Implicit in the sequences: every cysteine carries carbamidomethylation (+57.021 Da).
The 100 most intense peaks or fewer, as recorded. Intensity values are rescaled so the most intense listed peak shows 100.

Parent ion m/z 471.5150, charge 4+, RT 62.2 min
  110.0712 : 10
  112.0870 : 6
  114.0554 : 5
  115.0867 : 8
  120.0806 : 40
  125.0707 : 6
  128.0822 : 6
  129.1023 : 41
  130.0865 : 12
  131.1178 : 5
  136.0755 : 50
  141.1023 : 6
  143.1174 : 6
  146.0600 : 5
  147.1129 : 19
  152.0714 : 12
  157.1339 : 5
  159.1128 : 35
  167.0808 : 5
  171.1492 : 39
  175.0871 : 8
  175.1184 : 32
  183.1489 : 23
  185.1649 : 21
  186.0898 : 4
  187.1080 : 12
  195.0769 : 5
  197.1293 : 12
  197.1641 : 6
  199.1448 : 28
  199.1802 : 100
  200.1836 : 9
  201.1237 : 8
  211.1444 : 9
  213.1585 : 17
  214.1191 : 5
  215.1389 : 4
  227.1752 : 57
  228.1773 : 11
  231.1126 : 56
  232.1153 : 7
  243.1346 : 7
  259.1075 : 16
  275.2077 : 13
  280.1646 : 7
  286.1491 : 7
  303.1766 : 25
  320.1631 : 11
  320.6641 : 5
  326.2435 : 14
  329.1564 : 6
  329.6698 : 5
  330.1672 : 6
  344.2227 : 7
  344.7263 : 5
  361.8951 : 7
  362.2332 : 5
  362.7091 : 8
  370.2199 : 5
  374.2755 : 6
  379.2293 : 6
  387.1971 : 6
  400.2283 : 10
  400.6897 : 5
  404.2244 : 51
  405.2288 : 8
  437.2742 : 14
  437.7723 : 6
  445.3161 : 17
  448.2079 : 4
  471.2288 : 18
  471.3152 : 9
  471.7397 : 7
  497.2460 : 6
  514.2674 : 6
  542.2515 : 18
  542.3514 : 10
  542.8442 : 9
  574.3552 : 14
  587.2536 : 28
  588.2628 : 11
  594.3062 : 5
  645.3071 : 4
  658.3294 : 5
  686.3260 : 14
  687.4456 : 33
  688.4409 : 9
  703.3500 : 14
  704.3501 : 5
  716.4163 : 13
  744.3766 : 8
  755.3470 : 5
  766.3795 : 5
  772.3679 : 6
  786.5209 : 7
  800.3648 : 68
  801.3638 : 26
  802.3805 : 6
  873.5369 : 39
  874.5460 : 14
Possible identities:
#1 [Glu->pyro-Glu]-EFGDRVNPLSVLEAVKK, probability 0.60
#2 anything else, probability 0.40
Precursor neutral mass: 1882.031 Da
Fragment annotation: 800.3648 = b_7+, 231.1126 = a_2+, 129.1023 = y_1-H2O+, 120.0806 = Imm-F, 873.5369 = y_8+, 687.4456 = y_6+, 587.2536 = b_5+, 801.3638 = b_7+ 13C, 147.1129 = y_1+, 445.3161 = y_4+, 259.1075 = b_2+, 874.5460 = y_8+ 13C, 437.2742 = y_8++, 686.3260 = b_6+, 574.3552 = y_5+, 275.2077 = y_2+, 130.0865 = y_1-NH3+, 542.3514 = y_10++, 344.2227 = y_6++, 361.8951 = y_10+++, 232.1153 = a_2+ 13C, 786.5209 = y_7+, 437.7723 = y_8++ 13C, 329.1564 = int GDR, 112.0870 = Imm-R-NH3, 374.2755 = y_3+, 497.2460 = b_9-NH3++, 370.2199 = int RVN, 362.2332 = y_10+++ 13C, 658.3294 = a_6+, 400.6897 = b_7++, 344.7263 = y_6++ 13C

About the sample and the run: The study's record names Homo sapiens and Mus musculus. Experimental condition: strain: C57BL/6; material: cerebellum; genotype: wild type; extract: whole tissue lysate (8 M urea); method: Orbitrap Exploris 480. Proteins were digested with trypsin. Fragmentation mode: HCD.